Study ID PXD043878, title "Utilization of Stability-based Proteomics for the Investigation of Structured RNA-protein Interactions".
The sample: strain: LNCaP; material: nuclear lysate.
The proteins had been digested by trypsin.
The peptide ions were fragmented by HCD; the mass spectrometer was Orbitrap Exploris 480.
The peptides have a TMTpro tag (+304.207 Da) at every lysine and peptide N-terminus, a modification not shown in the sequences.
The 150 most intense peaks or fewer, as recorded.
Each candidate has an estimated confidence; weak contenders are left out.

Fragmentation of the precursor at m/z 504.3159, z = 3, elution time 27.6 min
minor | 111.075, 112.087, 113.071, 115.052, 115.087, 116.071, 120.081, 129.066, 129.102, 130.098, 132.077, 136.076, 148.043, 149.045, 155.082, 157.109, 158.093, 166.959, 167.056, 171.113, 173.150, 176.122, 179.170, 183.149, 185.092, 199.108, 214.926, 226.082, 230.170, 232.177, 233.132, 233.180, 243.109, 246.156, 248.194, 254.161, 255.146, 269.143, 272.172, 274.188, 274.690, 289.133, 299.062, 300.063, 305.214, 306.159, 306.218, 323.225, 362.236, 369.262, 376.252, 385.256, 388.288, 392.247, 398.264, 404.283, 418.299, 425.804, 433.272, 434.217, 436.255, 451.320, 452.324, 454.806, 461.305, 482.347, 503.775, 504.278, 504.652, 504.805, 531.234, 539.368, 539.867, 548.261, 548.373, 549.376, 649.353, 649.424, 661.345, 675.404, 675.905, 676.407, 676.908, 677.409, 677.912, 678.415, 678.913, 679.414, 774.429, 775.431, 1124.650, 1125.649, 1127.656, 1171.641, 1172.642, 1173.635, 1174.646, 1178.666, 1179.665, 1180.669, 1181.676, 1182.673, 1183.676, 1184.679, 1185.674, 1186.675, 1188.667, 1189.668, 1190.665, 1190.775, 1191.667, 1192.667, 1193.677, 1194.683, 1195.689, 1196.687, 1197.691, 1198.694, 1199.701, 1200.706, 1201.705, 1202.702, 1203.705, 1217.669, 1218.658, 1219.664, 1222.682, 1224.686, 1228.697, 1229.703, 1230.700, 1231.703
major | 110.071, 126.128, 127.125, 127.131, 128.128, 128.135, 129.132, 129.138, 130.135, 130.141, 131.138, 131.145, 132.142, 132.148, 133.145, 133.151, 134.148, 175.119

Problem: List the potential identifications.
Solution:
1. KLINQMR | secure, 99%

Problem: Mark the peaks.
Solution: 112.087 Imm-R-NH3, 126.128 reporter ion, 127.125 reporter ion, 127.131 reporter ion, 128.128 reporter ion, 128.135 reporter ion, 129.132 reporter ion, 129.138 reporter ion, 130.135 reporter ion, 130.141 reporter ion, 131.138 reporter ion, 131.145 reporter ion, 132.142 reporter ion, 132.148 reporter ion, 133.145 reporter ion, 133.151 reporter ion, 134.148 reporter ion, 157.109 y1-H2O, 158.093 y1-NH3, 175.119 y1, 176.122 y1 M+1, 289.133 y2-NH3, 305.214 cleaved tag, 306.159 y2, 306.218 cleaved tag M+1, 369.262 b1²⁺, 425.804 b2²⁺, 434.217 y3, 482.347 b3²⁺, 531.234 y4-NH3, 539.368 b4²⁺, 539.867 b4²⁺ M+1, 548.261 y4, 661.345 y5, 774.429 y6, 775.431 y6 M+1

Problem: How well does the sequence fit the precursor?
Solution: Calculated m/z 504.3176 implies an error of -3.4 ppm.

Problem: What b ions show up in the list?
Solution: b1, b2, b3 and b4.

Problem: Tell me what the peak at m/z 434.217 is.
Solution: Identity of m/z 434.217: y3 - the last 3 residues (QMR), charge 1+.